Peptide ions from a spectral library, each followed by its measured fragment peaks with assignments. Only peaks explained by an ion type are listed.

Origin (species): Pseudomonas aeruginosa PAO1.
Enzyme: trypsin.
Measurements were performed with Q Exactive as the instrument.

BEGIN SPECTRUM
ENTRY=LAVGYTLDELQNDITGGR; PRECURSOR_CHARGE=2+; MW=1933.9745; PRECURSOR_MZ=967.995
m/z|Int.|Annotation
157.134|24|a2+
175.120|12|y1+
185.128|53|b2+
228.136|10|internal AVG
284.198|10|b3+
289.161|36|y3+
304.130|15|internal GYT-H2O
320.161|10|internal VGY
322.139|19|internal GYT
330.167|10|internal TLD
341.220|17|b4+
390.209|58|y4+
503.293|44|y5+
587.319|11|b6-H2O+
618.322|17|y6+
732.363|48|y7+
842.413|10|y8-H2O+
843.404|18|y8-NH3+
860.422|59|y8+
973.506|53|y9+
1102.549|63|y10+
1200.557|18|y11-NH3+
1217.576|100|y11+
1330.662|55|y12+
1431.713|89|y13+
1594.775|18|y14+
1595.766|20|y14+ 13C
1651.792|39|y15+
END SPECTRUM
Assignment confidence: high, 99%

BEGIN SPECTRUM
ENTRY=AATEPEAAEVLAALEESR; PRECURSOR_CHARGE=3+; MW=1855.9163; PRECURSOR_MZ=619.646
m/z|Int.|Annotation
157.134|15|internal LA-CO
175.119|18|y1+
185.129|14|internal LA
199.108|9|internal EP-CO
226.118|20|b3-H2O+
227.102|15|internal EP
244.130|15|b3+
262.150|40|y2+
298.139|29|internal PEA
355.163|21|b4-H2O+
369.177|20|internal PEAA
391.191|28|y3+
498.218|30|internal PEAAE
520.235|72|y4+
633.318|77|y5+
704.355|86|y6+
775.392|100|y7+
852.374|19|b9-H2O+
870.371|31|b9+
888.471|43|y8+
951.440|20|b10-H2O+
969.457|8|b10+
987.549|14|y9+
END SPECTRUM
Assignment confidence: high, 99%